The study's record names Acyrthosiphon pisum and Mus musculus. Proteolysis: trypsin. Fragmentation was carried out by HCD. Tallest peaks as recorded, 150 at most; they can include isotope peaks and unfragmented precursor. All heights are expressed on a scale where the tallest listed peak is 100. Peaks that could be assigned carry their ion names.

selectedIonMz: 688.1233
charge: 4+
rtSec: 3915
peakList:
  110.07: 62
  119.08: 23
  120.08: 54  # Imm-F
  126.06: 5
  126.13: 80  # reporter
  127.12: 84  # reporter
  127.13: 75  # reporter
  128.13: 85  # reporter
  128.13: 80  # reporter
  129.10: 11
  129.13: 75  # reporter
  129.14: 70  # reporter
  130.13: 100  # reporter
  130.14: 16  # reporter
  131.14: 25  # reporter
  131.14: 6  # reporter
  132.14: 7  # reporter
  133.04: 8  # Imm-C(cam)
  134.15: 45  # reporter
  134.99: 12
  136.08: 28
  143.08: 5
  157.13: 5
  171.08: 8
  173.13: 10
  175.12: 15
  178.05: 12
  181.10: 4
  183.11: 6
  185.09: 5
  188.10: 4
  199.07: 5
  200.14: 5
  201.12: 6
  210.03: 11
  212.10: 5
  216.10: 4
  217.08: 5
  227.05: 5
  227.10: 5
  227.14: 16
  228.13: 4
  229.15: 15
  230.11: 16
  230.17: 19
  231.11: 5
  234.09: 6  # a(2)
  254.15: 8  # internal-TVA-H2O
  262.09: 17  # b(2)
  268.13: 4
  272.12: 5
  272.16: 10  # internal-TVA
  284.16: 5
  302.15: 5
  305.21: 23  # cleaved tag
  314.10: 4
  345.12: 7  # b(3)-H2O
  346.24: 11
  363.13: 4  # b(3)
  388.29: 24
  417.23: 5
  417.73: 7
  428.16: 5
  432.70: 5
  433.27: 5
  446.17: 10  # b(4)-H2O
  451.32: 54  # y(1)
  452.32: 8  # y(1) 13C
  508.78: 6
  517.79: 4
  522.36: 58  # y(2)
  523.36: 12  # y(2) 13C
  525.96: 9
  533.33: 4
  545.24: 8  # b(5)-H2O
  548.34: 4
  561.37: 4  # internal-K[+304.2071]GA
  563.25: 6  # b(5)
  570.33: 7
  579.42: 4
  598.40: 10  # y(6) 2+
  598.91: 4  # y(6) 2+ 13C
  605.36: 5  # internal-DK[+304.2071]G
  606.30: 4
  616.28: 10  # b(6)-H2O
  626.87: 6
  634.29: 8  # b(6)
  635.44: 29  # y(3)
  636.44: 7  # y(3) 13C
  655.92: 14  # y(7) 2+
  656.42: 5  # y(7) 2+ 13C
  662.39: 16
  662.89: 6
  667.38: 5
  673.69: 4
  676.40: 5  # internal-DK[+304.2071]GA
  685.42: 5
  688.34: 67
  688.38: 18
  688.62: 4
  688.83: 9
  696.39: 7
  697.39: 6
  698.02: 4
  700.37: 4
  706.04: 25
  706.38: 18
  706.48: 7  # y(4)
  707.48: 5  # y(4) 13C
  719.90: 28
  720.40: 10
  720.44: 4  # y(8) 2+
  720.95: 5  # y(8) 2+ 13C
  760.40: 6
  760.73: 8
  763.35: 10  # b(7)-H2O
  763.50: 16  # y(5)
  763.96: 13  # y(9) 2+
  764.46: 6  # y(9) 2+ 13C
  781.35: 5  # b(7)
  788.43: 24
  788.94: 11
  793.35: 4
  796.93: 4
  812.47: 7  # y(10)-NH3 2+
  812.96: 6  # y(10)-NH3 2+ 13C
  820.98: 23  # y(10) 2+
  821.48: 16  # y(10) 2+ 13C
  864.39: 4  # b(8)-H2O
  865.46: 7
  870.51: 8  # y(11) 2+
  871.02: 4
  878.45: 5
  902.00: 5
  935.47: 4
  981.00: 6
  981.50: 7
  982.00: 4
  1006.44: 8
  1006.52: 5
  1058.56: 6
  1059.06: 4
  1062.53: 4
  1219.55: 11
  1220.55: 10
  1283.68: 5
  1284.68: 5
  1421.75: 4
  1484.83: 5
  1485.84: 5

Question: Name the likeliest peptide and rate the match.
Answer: TC[+57.0215]TTVAFTQVNSEDK[+304.2071]GALAK[+304.2071] (near certain)

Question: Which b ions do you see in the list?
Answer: b2, b3, b5, b6 and b7.

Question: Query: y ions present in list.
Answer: y1, y2, y3, y4, y5, y6, y7, y8, y9, y10 and y11.

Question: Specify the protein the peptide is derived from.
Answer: Large ribosomal subunit protein eL8 (Rpl7a, P12970, Mus musculus), residues 198 to 217.